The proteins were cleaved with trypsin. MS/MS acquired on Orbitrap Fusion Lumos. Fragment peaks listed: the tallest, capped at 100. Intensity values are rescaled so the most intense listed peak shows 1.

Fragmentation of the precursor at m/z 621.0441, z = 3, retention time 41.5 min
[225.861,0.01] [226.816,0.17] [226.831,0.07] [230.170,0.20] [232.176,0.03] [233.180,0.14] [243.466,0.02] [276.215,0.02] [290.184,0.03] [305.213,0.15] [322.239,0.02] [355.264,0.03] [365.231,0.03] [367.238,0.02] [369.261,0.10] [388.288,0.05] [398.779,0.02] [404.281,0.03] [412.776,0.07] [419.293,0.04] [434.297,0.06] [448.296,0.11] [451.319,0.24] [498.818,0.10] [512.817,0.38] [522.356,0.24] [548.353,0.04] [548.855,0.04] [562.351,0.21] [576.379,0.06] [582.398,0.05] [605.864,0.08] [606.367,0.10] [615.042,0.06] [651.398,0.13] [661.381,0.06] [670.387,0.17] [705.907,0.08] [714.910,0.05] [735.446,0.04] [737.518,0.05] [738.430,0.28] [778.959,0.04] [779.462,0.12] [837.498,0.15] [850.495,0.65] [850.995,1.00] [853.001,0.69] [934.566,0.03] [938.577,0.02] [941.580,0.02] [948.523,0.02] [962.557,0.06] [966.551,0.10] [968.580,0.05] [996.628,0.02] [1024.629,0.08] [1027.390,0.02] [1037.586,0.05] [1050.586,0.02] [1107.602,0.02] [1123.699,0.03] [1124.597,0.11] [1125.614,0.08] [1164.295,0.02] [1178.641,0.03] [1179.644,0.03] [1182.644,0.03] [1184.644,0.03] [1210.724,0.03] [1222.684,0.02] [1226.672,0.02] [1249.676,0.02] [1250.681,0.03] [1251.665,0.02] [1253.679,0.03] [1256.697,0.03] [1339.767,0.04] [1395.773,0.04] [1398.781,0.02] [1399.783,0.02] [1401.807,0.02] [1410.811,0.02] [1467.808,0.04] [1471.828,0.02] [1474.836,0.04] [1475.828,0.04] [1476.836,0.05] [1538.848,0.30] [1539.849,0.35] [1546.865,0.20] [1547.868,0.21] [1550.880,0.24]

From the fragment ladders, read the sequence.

The neutral mass of the precursor (m/z 621.0441, 3+) is 1860.110 Da.

y ladder, read from the C-terminal end, beginning with water plus a proton (19.018):
y1 451.319: +432.301 = K(+304.21)
y2 522.356: +71.037 = A
y3 651.398: +129.042 = E
y4 738.430: +87.032 = S
y5 837.498: +99.068 = V
y7 1037.586: +200.088 = a gap that could be A + E
Step from the last y ion to MH+: 823.53 = a gap that could be K(+304.21) + S, after taking off the terminal +304.21

Start at 1.007 (a proton) and follow the b series from the N-terminus:
b1 737.518: +736.511 = K(+304.21) with the terminal +304.21
b ion 1024.629: +287.111 = a gap that could be T + W
b ion 1123.699: +99.070 = V
b ion 1210.724: +87.025 = S
b ion 1339.767: +129.043 = E
b ion 1410.811: +71.044 = A
Whole peptide (MH+, less water) minus the last b ion: 432.30 = K(+304.21)

b 737.518 plus y 1037.586 differs from the neutral mass plus two protons by 87.02 = S

From these steps alone: [TMTpro]-K[TMTpro]S[gap 200.088]VSEAK[TMTpro].

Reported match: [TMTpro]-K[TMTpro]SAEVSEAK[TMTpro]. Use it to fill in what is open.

The gap of 200.088 is AE, calculated 200.080.
Total: 1860.114 Da calculated, 1860.110 Da from the precursor.

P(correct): 99%
Interpreted peaks: 451.319 y1 | 522.356 y2 | 651.398 y3 | 738.430 y4 | 837.498 y5 | 1037.586 y7 | 737.518 b1 | 369.261 b1++ | 412.776 b2++ | 448.296 b3++ | 1024.629 b4 | 512.817 b4++ | 1123.699 b5 | 562.351 b5++ | 1210.724 b6 | 605.864 b6++ | 1339.767 b7 | 670.387 b7++ | 1410.811 b8 | 705.907 b8++ | 434.297 y1-NH3 | 948.523 y6-H2O | 661.381 b7-H2O++ | 996.628 a4 | 615.042 precursor-H2O+++ | 305.213 whole tag | 606.367 b6++ 13C